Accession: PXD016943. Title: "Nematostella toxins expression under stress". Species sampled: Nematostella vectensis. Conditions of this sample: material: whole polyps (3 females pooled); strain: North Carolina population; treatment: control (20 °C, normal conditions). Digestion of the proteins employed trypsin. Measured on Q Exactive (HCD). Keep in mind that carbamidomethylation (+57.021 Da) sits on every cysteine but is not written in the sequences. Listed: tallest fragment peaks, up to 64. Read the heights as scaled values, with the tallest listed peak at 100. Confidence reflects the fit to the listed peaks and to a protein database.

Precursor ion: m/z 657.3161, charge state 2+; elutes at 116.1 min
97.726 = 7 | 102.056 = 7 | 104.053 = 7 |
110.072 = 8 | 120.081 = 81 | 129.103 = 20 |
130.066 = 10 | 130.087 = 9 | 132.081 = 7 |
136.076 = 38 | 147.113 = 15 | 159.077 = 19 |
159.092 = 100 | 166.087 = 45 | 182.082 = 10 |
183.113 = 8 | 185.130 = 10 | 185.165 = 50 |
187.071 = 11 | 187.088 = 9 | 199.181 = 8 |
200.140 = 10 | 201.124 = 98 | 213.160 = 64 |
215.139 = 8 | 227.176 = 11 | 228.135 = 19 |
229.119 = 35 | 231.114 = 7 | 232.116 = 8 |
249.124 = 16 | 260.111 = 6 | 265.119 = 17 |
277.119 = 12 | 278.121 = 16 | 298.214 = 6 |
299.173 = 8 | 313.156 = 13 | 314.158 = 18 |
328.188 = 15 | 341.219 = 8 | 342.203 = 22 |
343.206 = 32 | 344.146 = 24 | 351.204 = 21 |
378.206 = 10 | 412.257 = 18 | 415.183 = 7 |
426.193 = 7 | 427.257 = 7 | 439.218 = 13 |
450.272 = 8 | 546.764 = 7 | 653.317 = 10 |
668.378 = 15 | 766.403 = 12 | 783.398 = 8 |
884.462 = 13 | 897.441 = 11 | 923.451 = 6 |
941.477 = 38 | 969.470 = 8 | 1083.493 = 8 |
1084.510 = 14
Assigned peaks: [(147.113, "y1 +K"), (351.204, "y3 +GF"), (450.272, "y4 +V"), (668.378, "y6 +FA"), (783.398, "y7 +D"), (884.462, "y8 +T"), (941.477, "y9 +G"), (187.071, "b2 +DA"), (129.103, "y1-H2O"), (130.087, "y1-NH3"), (159.077, "a2"), (228.135, "internal AVG"), (120.081, "imm. F"), (159.092, "imm. W")]
Possible identities:
* DAWGTDFAVGFK	99%
Modifications: none | Precursor mass error: +6.7 ppm | Share of listed intensity explained: 32% | Protein match: Neurexin-4 (NEMVEDRAFT_v1g240263, A7RRW5) | Position in protein: 903-914 | Organism: Nematostella vectensis | Observed mass: 1312.618 Da | Residues the ladder does not order: D1-A2, F7-A8, G10-F11